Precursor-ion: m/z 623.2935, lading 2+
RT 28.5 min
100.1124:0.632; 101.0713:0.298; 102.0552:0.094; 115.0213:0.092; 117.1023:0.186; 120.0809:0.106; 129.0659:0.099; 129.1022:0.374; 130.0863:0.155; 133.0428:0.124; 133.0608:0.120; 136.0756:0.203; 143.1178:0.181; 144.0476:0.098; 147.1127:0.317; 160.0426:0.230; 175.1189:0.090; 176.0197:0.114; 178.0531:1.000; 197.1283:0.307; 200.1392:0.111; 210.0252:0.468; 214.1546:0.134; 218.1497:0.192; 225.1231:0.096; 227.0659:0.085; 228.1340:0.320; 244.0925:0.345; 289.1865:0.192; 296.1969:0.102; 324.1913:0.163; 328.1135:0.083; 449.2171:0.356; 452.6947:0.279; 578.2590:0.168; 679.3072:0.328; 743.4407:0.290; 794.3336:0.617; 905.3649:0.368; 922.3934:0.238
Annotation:
147.11 y(1)
218.15 y(2)
289.19 y(3)
449.22 y(4)
578.26 y(5)
679.31 y(6)
794.33 y(7)
922.39 y(8)
225.12 b(2)
324.19 b(3)
129.10 y(1)-H2O
130.09 y(1)-NH3
200.14 y(2)-H2O
905.36 y(8)-NH3
452.69 y(8)-H2O^2
197.13 a(2)
296.20 a(3)
101.07 immonium Q
102.06 immonium E
133.04 immonium C(cam)
Top candidate: [-17.0265]-QIVQDTEC[+57.0215]AAK - firm
Modifications: cyclisation to pyroglutamate on the N-terminus and carbamidomethylation on C8
Backbone bonds with an ion: 9 of 10
Observed mass: 1244.572 Da

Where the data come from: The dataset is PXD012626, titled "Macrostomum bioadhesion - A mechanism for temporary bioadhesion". The sample originates from Macrostomum lignano. Recorded for this sample: strain: DV1; material: adhesive footprints. Digestion was done with trypsin. Run on Q Exactive, fragmented with HCD.